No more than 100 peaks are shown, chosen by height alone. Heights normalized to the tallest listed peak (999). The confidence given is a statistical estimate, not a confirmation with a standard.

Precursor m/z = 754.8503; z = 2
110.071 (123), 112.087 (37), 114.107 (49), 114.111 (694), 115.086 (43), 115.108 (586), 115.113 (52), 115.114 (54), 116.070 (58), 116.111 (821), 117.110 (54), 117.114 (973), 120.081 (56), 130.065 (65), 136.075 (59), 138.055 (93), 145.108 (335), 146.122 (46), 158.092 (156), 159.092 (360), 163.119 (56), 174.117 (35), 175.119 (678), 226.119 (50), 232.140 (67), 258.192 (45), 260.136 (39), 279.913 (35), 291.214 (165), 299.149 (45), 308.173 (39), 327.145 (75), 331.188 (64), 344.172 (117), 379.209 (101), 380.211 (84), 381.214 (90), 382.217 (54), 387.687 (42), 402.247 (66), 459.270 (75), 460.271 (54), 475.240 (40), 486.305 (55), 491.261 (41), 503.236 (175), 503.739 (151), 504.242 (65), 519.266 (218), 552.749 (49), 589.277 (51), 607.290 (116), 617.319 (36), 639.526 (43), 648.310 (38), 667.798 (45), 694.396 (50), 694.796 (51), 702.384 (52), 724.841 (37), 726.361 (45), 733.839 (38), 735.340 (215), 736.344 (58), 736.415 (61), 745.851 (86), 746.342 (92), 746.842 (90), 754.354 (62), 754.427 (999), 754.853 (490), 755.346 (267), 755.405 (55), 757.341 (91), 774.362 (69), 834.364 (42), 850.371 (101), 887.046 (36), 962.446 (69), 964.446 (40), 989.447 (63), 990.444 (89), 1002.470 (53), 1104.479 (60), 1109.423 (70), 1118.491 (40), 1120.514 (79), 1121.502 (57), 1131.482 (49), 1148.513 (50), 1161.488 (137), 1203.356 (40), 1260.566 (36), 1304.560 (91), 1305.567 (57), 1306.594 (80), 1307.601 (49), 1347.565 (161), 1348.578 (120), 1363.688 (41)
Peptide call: (itraq4)-WGDRDSEGTWR 0.99
Modifications: an iTRAQ 4-plex tag on the N-terminus
Molecular formula: C62[13C]3H93N20[15N]O21
Calculated monoisotopic mass: 1507.6926 Da
Explained intensity: 61%
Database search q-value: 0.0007
Source protein: Eukaryotic translation initiation factor 3 subunit A (Eif3a, P23116)
Protein's organism: Mus musculus
Stretches of unproven order: G8-T9
Fragment ions:
* 112.087 = imm R-NH3
* 114.107 = tag reporter
* 114.111 = tag reporter
* 115.108 = tag reporter
* 115.113 = tag reporter
* 115.114 = tag reporter
* 116.111 = tag reporter
* 117.110 = tag reporter
* 117.114 = tag reporter
* 145.108 = whole tag
* 158.092 = y1-NH3
* 159.092 = imm W
* 175.119 = y1
* 331.188 = b1
* 344.172 = y2-NH3
* 387.687 = b5²⁺
* 475.240 = a3
* 503.236 = b3
* 504.242 = b3 iso1
* 519.266 = y4
* 648.310 = y5
* 667.798 = b10²⁺
* 735.340 = y6
* 736.344 = y6 iso1
* 745.851 = parent-H2O²⁺
* 746.342 = parent-NH3²⁺
* 746.842 = parent-NH3²⁺ iso1
* 754.853 = parent²⁺
* 757.341 = b5-NH3
* 774.362 = b5
* 850.371 = y7
* 962.446 = a7
* 989.447 = y8-NH3
* 990.444 = b7
* 1104.479 = y9-NH3
* 1120.514 = a9
* 1121.502 = y9
* 1131.482 = b9-NH3
* 1148.513 = b9
* 1161.488 = y10-NH3

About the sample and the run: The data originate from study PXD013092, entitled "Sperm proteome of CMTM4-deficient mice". The biological material was derived from Mus musculus. Conditions of this sample: material: sperm; itraq mix: Cmtm4 knockout and wild type. Digestion protease: trypsin. The data come from Q Exactive.